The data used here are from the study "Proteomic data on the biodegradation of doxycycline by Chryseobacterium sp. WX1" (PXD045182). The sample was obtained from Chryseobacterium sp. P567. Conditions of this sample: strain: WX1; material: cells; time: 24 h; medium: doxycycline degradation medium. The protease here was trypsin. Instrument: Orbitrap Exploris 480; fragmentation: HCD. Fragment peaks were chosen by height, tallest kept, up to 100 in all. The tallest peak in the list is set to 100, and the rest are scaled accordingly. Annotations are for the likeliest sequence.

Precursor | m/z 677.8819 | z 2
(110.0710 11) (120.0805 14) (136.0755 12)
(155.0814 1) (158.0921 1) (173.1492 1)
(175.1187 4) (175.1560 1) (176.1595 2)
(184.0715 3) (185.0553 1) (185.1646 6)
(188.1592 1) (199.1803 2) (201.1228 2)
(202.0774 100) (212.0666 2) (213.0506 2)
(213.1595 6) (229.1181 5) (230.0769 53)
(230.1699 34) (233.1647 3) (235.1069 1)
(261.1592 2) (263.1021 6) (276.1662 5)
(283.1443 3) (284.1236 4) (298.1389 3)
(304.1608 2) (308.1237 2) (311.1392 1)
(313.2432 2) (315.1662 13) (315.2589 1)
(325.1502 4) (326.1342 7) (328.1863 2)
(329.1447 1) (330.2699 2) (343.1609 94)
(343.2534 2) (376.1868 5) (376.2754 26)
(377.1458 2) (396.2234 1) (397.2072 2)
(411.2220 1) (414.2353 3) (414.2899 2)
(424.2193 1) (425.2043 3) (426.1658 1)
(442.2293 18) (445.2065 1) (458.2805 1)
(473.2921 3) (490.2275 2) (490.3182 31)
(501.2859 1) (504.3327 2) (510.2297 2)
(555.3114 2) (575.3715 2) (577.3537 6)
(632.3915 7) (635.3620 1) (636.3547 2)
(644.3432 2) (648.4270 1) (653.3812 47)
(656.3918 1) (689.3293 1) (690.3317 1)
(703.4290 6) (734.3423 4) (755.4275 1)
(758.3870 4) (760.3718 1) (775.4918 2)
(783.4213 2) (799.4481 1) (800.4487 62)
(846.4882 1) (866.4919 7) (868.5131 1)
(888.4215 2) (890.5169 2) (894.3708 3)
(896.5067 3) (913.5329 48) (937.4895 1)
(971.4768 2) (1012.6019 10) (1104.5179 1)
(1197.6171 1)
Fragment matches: 376.2754: y1 +K[TMT6plex], 490.3182: y2 +N, 653.3812: y3 +Y, 800.4487: y4 +F, 913.5329: y5 +I, 1012.6019: y6 +V, 230.0769: b2 +ND, 343.1609: b3 +L, 442.2293: b4 +V, 555.3114: b5 +I, 473.2921: y2-17, 636.3547: y3-17, 783.4213: y4-17, 896.5067: y5-17, 212.0666: b2-18, 213.0506: b2-17, 325.1502: b3-18, 326.1342: b3-17, 424.2193: b4-18, 425.2043: b4-17, 315.1662: a3, 414.2353: a4, 185.1646: internal LV-28, 201.1228: internal DL-28, 213.1595: internal LV, 229.1181: internal DL, 233.1647: internal IF-28, 261.1592: internal IF, 283.1443: internal FY-28, 311.1392: internal FY, 328.1863: internal DLV, 120.0805: imm F, 136.0755: imm Y, 230.1699: tag ion
Sequence: NDLVIFYNK[TMT6plex] (firm)
Monoisotopic mass: 1353.7495 Da; Precursor error: -0.2 ppm; Bonds covered: 7 of 8; Order taken from the database: N1-D2